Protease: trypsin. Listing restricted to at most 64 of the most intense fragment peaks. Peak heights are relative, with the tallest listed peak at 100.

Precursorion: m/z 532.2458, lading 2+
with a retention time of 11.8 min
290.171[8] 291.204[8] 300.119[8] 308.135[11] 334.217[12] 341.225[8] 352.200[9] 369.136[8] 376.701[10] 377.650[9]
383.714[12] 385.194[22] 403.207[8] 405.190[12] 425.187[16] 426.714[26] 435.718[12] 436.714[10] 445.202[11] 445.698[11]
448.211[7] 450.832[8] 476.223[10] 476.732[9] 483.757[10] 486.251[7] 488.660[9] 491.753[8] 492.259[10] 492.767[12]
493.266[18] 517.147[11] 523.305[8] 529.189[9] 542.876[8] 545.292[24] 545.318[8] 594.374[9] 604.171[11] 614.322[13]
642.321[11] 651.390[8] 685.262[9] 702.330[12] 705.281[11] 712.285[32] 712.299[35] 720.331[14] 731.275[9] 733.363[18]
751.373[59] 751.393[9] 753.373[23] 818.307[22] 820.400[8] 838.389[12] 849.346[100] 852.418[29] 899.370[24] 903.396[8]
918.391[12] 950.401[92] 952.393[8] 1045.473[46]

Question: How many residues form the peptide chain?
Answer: Number of residues: 9.

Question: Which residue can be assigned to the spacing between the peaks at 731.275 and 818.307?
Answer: Gap: 87.032 | Match: serine (S) | Residue mass: 87.032

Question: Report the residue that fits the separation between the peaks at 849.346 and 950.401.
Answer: The spacing comes out at 101.055. That corresponds to threonine (T), residue mass 101.048.

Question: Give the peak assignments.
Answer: 849.346 (y7), 950.401 (y8), 751.373 (y7-H3PO4), 712.285 (y6), 852.418 (y8-H3PO4), 426.714 (y8-H3PO4++), 545.292 (y5), 899.370 (b8-H2O), 818.307 (b7), 425.187 (y7++), 720.331 (b7-H3PO4), 614.322 (y6-H3PO4), 517.147 (int(HS[Phospho]PD)), 352.200 (b3), 731.275 (b6), 300.119 (int(PDS))

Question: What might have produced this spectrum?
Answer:
1. ITHS[Phospho]PDSVK, probability 99%

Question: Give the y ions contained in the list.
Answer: y5, y6, y7 and y8.